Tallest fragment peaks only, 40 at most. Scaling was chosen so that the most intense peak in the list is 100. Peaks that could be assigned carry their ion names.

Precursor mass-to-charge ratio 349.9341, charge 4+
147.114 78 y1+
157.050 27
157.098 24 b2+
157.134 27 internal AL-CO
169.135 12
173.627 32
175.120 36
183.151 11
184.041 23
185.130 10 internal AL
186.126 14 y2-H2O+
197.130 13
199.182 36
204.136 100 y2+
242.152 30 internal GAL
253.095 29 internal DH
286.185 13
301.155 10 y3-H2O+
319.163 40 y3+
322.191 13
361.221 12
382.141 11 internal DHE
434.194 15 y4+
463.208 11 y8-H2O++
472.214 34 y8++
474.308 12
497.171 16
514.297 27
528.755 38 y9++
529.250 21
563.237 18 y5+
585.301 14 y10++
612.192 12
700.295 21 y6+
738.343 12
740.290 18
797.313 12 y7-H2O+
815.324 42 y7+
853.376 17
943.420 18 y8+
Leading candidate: VGALLKDHEDN(deam)GK
Conf.: confident, 99%
PTMs: deamidation on N11 | Formula: C59H97N17O22 | Calculated mass: 1395.6994 Da | Matched intensity: 62% | Backbone bonds with an ion: 11 of 12 | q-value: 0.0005 | Protein match: DJ-1/PfpI domain-containing protein (100422789, A0A8R2GA95) | Location: 118-130 | Taxon: Bombyx mori | Neutral mass: 1395.707 Da | Stretches of unproven order: V1-G2

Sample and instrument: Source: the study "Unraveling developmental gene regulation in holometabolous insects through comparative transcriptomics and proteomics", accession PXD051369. Source organism: Bombyx mori. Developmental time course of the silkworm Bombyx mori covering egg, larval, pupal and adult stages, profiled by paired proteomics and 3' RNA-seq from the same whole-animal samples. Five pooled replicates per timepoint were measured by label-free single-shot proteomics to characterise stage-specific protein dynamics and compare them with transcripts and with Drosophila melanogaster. The sample: material: whole animal; time: egg, freshly laid (white); stage: egg. Proteins were proteolysed with trypsin. Instrument and fragmentation method: Orbitrap Exploris 480, HCD.